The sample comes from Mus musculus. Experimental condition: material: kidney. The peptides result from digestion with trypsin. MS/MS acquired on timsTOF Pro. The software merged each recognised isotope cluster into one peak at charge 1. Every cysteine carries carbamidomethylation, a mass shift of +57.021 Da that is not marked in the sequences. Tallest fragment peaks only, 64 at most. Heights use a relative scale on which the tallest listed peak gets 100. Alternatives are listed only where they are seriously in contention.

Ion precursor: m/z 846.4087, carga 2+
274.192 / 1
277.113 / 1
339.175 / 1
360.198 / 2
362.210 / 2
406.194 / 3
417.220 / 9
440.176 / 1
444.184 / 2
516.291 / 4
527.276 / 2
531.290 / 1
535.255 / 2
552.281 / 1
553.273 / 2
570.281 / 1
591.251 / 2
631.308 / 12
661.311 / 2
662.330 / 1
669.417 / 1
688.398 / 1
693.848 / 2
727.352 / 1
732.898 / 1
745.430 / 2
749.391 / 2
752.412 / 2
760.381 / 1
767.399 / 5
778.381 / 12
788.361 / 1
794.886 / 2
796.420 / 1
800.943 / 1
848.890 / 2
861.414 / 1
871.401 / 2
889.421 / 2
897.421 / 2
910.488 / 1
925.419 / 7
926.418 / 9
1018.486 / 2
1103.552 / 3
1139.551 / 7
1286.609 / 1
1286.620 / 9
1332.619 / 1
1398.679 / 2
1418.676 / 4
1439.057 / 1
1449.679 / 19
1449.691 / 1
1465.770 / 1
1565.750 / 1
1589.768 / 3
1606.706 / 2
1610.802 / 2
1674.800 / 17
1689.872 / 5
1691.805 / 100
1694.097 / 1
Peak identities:
1691.805: precursor
1449.679: y11
631.308: y6
778.381: y7
1286.620: y10
417.220: y4
925.419: y8
1139.551: y9
767.399: b5
516.291: y5
406.194: b3
360.198: y3
553.273: b4
897.421: b6-NH3
749.391: b5-H2O
535.255: b4-H2O
1332.619: b10
570.281: y9 2+
760.381: y7-H2O
Top candidate: ELYFK[+86.0368]M[+15.9949]FDVGGQR (prob. 0.90)
Mods: hydroxyisobutyrylation on K5 and oxidation on M6; Elemental formula: C77H114N18O23S; Calculated monoisotopic mass: 1690.8025 Da; Bonds covered: 9 of 12; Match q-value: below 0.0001; Protein match: Guanine nucleotide-binding protein G(i) subunit alpha-3 (Gnai3, Q9DC51)